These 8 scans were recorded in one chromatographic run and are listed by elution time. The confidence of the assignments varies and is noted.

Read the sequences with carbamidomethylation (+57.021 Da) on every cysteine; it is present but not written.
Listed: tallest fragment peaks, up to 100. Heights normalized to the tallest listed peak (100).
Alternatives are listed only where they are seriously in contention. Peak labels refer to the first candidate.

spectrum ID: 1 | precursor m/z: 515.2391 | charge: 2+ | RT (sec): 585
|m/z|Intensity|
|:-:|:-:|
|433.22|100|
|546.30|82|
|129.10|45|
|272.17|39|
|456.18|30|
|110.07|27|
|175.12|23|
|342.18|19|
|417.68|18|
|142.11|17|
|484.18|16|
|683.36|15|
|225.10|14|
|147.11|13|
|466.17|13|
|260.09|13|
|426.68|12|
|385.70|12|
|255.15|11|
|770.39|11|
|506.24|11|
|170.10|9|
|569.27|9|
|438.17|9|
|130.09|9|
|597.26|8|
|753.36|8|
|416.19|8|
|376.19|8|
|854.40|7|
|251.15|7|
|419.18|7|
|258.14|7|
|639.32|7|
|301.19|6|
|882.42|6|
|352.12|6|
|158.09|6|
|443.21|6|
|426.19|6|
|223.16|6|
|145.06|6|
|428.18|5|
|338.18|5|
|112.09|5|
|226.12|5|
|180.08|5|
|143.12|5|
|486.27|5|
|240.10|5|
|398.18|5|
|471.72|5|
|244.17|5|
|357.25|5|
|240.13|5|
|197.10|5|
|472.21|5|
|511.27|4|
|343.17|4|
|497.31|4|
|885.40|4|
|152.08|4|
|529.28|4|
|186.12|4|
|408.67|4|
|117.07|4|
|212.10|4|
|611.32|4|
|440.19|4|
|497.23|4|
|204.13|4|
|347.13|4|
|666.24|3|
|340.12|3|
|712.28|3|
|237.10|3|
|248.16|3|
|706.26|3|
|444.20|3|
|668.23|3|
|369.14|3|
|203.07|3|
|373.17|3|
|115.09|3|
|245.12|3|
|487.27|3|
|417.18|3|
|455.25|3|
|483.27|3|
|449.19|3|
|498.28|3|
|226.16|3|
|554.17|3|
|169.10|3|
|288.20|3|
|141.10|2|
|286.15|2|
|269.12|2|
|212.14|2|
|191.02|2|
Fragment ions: {"110.07": "immonium H", "112.09": "immonium R-NH3", "117.07": "a2", "145.06": "b2", "158.09": "y1-NH3", "175.12": "y1", "197.10": "internal SH-CO", "203.07": "internal DS", "223.16": "internal HL-CO", "225.10": "internal SH", "245.12": "y2-NH3", "251.15": "internal HL", "260.09": "b3", "338.18": "internal SHL", "340.12": "internal DSH", "342.18": "y7^2+", "347.13": "b4", "376.19": "y4", "385.70": "y8^2+", "416.19": "y5-NH3", "419.18": "b10-H2O^2+", "428.18": "b10^2+", "433.22": "y5", "443.21": "y9^2+", "456.18": "a5", "466.17": "b5-H2O", "471.72": "y10^2+", "484.18": "b5", "506.24": "parent-H2O^2+", "529.28": "y6-NH3", "546.30": "y6", "569.27": "a6", "597.26": "b6", "683.36": "y7", "753.36": "y8-NH3", "770.39": "y8", "885.40": "y9"}
Peptide call: SGDSHLGGGSR (99%)

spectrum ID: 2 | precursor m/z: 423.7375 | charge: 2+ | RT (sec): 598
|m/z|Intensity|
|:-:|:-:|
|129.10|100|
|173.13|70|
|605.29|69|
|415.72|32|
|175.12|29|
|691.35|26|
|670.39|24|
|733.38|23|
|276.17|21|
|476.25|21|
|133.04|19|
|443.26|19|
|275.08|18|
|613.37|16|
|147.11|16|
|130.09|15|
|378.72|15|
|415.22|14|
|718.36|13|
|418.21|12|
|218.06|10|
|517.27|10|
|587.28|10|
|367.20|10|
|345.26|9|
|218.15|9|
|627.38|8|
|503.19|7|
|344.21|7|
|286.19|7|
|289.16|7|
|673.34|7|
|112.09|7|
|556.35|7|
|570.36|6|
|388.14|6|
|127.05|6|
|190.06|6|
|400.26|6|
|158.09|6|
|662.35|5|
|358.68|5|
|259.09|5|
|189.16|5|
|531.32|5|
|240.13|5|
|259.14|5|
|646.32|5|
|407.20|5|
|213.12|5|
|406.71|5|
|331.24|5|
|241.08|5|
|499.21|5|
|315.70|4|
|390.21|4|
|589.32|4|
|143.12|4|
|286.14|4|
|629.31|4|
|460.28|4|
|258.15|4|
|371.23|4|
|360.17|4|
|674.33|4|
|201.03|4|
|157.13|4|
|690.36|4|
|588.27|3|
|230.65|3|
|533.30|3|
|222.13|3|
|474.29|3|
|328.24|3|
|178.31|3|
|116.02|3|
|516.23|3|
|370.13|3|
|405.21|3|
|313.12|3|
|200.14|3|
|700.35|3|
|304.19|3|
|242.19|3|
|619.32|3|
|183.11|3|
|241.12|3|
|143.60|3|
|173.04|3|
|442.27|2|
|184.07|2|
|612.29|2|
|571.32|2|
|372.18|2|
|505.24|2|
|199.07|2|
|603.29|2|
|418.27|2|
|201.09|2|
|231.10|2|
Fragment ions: {"112.09": "immonium R-NH3", "158.09": "y1-NH3", "175.12": "y1", "213.12": "b4-NH3^2+", "242.19": "b2", "259.14": "y2-NH3", "276.17": "y2", "358.68": "y6-NH3^2+", "367.20": "y6^2+", "371.23": "b3", "405.21": "y3", "415.22": "parent-NH3^2+", "442.27": "b4", "476.25": "y4", "587.28": "y5-H2O", "605.29": "y5", "733.38": "y6"}
Peptide call: LKEAETR (99%)

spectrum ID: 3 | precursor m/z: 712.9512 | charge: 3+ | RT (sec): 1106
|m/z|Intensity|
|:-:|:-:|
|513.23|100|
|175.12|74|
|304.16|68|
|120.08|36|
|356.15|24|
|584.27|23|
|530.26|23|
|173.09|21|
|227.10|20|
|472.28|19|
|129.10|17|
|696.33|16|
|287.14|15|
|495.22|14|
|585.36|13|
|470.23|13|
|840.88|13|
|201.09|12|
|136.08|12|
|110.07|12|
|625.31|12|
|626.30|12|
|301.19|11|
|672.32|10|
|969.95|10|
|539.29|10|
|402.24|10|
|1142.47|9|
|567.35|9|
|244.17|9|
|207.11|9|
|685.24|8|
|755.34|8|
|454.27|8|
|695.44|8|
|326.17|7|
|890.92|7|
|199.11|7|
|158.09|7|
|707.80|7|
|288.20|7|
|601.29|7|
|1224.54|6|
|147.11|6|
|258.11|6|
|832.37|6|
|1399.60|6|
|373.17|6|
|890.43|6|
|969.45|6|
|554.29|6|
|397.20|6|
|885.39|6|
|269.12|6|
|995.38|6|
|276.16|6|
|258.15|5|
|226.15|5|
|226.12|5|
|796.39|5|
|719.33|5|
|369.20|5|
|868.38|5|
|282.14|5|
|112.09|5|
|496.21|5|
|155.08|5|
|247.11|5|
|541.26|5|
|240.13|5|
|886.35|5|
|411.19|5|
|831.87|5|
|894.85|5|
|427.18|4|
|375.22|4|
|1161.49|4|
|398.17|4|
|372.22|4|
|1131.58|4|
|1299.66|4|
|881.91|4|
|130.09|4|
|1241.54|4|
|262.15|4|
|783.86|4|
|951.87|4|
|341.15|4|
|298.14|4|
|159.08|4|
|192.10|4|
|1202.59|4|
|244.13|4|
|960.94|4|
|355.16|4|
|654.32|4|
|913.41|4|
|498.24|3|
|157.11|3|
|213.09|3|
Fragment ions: {"110.07": "immonium H", "112.09": "immonium R-NH3", "120.08": "immonium F", "157.11": "y1-H2O", "158.09": "y1-NH3", "175.12": "y1", "207.11": "a2", "369.20": "y3", "498.24": "y4", "626.30": "y6", "707.80": "y13^2+", "755.34": "y7", "951.87": "y17^2+", "995.38": "y18^2+"}
Peptide call: FSDEEDGRDSDEEGAEGHR (90%)

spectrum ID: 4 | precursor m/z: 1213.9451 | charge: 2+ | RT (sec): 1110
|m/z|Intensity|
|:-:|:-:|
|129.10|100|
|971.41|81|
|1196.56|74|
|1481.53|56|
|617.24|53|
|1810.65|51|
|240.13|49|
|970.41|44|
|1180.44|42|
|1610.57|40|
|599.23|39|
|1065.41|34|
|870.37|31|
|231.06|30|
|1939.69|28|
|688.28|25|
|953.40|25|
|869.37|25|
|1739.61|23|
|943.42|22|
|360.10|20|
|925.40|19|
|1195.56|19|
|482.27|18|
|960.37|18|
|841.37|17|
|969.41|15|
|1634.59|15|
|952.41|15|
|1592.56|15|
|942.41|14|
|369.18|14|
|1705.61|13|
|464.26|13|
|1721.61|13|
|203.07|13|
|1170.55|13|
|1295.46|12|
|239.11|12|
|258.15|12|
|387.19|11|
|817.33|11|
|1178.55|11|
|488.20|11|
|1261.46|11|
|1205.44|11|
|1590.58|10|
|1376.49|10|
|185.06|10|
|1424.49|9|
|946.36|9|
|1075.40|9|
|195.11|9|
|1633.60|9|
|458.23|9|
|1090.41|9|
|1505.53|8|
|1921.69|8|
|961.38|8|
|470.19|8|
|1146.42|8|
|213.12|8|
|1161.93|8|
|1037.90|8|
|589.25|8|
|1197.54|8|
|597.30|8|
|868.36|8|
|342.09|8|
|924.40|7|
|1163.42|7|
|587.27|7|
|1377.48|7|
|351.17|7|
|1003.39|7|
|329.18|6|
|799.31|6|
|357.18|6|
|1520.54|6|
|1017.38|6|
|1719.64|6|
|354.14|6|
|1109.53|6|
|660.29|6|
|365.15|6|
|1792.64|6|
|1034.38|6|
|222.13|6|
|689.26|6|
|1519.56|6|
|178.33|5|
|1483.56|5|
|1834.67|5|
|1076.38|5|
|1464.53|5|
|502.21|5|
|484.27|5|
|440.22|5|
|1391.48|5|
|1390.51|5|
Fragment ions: {"203.07": "a2", "231.06": "b2", "329.18": "internal KEA", "342.09": "b3-H2O", "360.10": "b3", "369.18": "internal EKE-H2O", "387.19": "internal EKE", "458.23": "internal EKEA", "470.19": "b4-H2O", "488.20": "b4", "589.25": "a5", "599.23": "b5-H2O", "617.24": "b5", "660.29": "a6", "688.28": "b6", "799.31": "b7-H2O", "817.33": "b7", "946.36": "b8", "1003.39": "b9", "1065.41": "y10", "1090.41": "y20-NH3^2+", "1163.42": "y11-NH3", "1180.44": "y11", "1205.44": "parent-NH3^2+", "1295.46": "y12", "1424.49": "y13", "1481.53": "y14", "1592.56": "y15-H2O", "1610.57": "y15", "1633.60": "b14", "1634.59": "b14 M+1", "1721.61": "y16-H2O", "1739.61": "y16", "1792.64": "y17-H2O", "1810.65": "y17", "1921.69": "y18-H2O", "1939.69": "y18"}
Peptide call: DDEKEAEEGEDDRDSANGEDDS (99%)

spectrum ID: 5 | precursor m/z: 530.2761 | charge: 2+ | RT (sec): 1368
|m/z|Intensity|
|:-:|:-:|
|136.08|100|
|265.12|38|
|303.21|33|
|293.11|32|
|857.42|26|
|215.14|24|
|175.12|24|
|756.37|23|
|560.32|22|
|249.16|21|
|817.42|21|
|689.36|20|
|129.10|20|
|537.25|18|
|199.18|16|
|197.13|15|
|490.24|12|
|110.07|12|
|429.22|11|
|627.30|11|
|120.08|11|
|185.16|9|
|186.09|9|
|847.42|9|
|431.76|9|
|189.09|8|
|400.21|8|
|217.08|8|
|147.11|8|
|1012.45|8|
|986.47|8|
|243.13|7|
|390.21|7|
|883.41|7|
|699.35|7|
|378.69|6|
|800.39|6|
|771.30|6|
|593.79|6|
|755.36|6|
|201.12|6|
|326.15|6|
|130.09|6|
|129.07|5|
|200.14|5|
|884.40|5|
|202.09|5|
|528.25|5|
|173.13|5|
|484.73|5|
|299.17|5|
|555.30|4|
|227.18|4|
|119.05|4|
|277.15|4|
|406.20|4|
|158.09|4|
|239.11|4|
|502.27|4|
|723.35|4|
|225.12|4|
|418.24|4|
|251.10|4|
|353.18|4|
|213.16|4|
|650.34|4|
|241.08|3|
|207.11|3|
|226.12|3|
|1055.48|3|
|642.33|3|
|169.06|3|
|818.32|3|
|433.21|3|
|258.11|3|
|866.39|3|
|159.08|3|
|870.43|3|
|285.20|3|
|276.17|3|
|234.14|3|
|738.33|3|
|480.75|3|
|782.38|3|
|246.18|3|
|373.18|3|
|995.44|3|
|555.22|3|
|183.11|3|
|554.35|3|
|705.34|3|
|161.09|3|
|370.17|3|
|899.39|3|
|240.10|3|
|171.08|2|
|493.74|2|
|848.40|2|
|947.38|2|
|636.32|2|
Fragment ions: {"158.09": "y1-NH3", "175.12": "y1", "215.14": "a2", "225.12": "b2-H2O", "243.13": "b2", "276.17": "y2", "353.18": "b3-H2O", "373.18": "y3-NH3", "390.21": "y3", "400.21": "y7-H2O^2+", "560.32": "y5", "689.36": "y6", "800.39": "y7-NH3", "817.42": "y7"}
Peptide call: EIQEGLNTR (99%)

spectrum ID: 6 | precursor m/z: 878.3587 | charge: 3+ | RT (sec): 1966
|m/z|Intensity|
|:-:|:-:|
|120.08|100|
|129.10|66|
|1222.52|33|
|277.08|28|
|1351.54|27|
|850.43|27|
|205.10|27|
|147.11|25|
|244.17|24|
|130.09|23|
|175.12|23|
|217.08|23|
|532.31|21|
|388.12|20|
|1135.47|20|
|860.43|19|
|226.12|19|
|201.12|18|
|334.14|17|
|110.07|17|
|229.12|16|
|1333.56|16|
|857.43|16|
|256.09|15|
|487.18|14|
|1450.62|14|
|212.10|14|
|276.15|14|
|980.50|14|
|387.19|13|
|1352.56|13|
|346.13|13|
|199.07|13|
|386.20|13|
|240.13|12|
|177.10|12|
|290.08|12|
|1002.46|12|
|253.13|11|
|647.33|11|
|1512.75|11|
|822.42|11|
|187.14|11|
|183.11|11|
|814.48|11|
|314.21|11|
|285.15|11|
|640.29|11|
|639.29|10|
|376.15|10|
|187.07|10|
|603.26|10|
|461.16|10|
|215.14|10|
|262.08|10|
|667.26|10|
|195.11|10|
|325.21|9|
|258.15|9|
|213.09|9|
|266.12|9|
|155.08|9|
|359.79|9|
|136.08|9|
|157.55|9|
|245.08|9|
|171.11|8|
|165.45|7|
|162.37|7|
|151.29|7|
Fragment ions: {"120.08": "immonium F", "129.10": "y1-H2O", "130.09": "y1-NH3", "147.11": "y1", "177.10": "a2", "205.10": "b2", "258.15": "y2-H2O", "276.15": "y2", "334.14": "b3", "346.13": "internal ESE", "376.15": "internal VEM[Oxidation]", "386.20": "y3-H2O", "387.19": "y3-NH3", "532.31": "y4", "647.33": "y5", "1002.46": "y8-H2O", "1135.47": "y9", "1222.52": "y10", "1333.56": "y11-H2O", "1351.54": "y11", "1450.62": "y12"}
Peptide call: FGESEEVEM[Oxidation]EVESDEEDDKQEK (90%)

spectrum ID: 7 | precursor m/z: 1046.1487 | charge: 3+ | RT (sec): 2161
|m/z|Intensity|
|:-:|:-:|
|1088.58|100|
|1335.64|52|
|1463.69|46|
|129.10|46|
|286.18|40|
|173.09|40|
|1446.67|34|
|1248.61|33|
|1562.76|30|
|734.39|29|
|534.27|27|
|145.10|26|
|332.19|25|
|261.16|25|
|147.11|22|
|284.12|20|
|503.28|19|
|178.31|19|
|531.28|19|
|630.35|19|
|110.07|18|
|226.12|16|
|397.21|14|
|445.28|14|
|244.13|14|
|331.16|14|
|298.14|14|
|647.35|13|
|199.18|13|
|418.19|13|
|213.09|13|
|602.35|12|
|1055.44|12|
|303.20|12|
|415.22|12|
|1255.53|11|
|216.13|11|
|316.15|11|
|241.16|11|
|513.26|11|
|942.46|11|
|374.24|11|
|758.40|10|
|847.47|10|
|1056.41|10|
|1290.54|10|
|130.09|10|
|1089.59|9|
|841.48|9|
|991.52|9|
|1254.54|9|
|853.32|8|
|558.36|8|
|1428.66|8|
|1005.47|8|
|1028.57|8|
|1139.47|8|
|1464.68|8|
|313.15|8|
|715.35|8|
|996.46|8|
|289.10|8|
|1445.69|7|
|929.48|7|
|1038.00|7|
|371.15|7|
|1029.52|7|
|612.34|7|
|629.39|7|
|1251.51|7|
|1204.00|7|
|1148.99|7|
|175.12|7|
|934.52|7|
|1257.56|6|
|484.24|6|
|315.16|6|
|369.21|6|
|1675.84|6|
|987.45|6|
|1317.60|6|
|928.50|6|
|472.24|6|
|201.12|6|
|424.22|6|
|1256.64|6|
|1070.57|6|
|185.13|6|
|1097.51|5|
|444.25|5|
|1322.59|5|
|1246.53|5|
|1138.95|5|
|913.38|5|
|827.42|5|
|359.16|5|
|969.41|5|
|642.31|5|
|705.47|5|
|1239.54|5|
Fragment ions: {"110.07": "immonium H", "129.10": "y1-H2O", "130.09": "y1-NH3", "145.10": "a2", "147.11": "y1", "173.09": "b2", "244.13": "y2-NH3", "261.16": "y2", "284.12": "internal PDA", "286.18": "b3", "315.16": "y3-NH3", "332.19": "y3", "371.15": "internal SPDA", "397.21": "internal PDAL", "445.28": "y4", "558.36": "y5", "629.39": "y6", "841.48": "y8", "928.50": "y9", "996.46": "b9", "1055.44": "b18^2+", "1097.51": "b10", "1139.47": "b20-H2O^2+", "1239.54": "b11-H2O", "1254.54": "b22^2+", "1256.64": "y12", "1257.56": "b11"}
Peptide call: TALLESDEHTCPTCHQNDVSPDALIANK (98%)

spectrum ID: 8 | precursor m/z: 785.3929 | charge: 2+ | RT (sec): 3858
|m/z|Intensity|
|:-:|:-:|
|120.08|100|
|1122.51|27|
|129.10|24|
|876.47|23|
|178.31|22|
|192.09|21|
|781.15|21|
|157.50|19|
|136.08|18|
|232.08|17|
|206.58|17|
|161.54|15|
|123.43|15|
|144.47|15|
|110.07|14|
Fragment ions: {"120.08": "immonium F", "1122.51": "y9"}
Peptide call: KFATEDEAWAFVR (60%)

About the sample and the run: The sample was obtained from Homo sapiens. The protease here was trypsin. MS instrument: Orbitrap Fusion Lumos | fragmentation: HCD.